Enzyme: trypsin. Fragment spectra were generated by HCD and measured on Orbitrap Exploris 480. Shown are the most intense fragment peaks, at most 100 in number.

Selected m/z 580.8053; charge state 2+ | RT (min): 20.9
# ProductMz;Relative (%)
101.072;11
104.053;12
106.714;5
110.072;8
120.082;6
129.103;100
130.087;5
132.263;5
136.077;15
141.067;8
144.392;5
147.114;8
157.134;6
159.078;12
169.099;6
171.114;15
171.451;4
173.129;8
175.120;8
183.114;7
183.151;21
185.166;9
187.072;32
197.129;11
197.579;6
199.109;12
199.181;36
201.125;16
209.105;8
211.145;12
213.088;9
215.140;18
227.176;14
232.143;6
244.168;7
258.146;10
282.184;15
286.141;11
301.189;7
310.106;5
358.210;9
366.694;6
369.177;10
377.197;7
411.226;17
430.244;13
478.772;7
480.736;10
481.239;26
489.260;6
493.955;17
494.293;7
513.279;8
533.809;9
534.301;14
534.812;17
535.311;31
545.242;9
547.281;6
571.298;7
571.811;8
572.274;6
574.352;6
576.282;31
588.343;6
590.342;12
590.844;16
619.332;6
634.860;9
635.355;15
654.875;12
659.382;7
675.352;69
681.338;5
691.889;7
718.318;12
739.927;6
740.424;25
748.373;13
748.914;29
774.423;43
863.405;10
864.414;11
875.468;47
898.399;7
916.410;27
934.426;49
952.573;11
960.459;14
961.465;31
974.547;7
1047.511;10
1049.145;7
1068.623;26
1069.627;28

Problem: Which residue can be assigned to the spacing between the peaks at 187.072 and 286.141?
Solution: The gap is 99.069, which matches valine (V), residue mass 99.068.

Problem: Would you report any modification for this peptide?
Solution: No, none.

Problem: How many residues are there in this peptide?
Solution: A total of 12 residues.

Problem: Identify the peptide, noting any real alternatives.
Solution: GEVTVVSMGGPK (0.99)

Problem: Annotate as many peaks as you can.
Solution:
104.053 → immonium M
129.103 → y(1)-18
130.087 → y(1)-17
147.114 → y(1)
159.078 → a(2)
187.072 → b(2)
244.168 → y(2)
258.146 → a(3)
286.141 → b(3)
301.189 → y(3)
358.210 → y(4)
369.177 → b(4)-18
478.772 → y(10)-18^2+
489.260 → y(5)
576.282 → y(6)
675.352 → y(7)
774.423 → y(8)
875.468 → y(9)
974.547 → y(10)